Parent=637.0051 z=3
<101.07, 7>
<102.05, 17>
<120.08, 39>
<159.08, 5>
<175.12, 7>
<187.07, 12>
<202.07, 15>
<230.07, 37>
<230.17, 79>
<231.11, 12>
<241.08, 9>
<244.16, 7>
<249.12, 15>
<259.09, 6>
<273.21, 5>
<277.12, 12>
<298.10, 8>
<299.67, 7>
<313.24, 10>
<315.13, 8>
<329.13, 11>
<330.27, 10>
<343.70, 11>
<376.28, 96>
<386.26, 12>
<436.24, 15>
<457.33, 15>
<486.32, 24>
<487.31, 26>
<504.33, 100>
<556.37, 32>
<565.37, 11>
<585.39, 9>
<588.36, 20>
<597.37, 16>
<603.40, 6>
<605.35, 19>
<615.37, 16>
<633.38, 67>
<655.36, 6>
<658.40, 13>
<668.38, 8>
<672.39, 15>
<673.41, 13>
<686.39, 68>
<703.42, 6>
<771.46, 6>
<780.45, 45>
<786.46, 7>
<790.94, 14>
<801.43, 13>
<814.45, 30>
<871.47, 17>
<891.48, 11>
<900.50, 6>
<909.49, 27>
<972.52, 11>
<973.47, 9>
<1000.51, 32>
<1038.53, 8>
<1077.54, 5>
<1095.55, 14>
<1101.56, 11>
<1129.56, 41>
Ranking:
* [TMT6plex]-EVK[Succinyl]QGEEFEQK[TMT6plex] | 90%
Chemical formula: C78[13C]8H135N17[15N]2O29; Monoisotopic mass: 1907.9882 Da; Intensity explained: 72%; Bonds covered: 8 of 10; Protein match: Adenylate kinase isoenzyme 1 (Ak1, Q9R0Y5); Position in protein: 98-108; Observed mass: 1907.993 Da; Stretches of unproven order: E1-K3
Ion assignments: 101.07 (Imm-Q) | 102.05 (Imm-E) | 120.08 (Imm-F) | 159.08 (internal GE-CO) | 187.07 (internal GE) | 230.17 (intact tag) | 241.08 (internal EE-H2O) | 244.16 (y2-NH3^2+) | 249.12 (internal EF-CO) | 259.09 (internal EE) | 277.12 (internal EF) | 315.13 (internal QGE) | 343.70 (b3^2+) | 376.28 (y1) | 436.24 (b5^2+) | 486.32 (y2-H2O) | 487.31 (y2-NH3) | 504.33 (y2) | 615.37 (y3-H2O) | 633.38 (y3) | 658.40 (a3) | 668.38 (b3-H2O) | 686.39 (b3) | 780.45 (y4) | 786.46 (a4) | 814.45 (b4) | 871.47 (b5) | 891.48 (y5-H2O) | 909.49 (y5) | 972.52 (a6) | 1000.51 (b6) | 1038.53 (y6) | 1077.54 (y7-H2O) | 1095.55 (y7) | 1101.56 (a7) | 1129.56 (b7)

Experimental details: Material from Mus musculus was analysed. Conditions of this sample: strain: C57BL/6J; material: quadriceps muscle; extract: TiO2 phosphopeptide enrichment (acetyl-lysine flow-through); sex: male; mixed groups: young, aged, aged + Corylin, pooled reference. Proteolysis was carried out with trypsin. For these measurements the instrument was Orbitrap Fusion Lumos.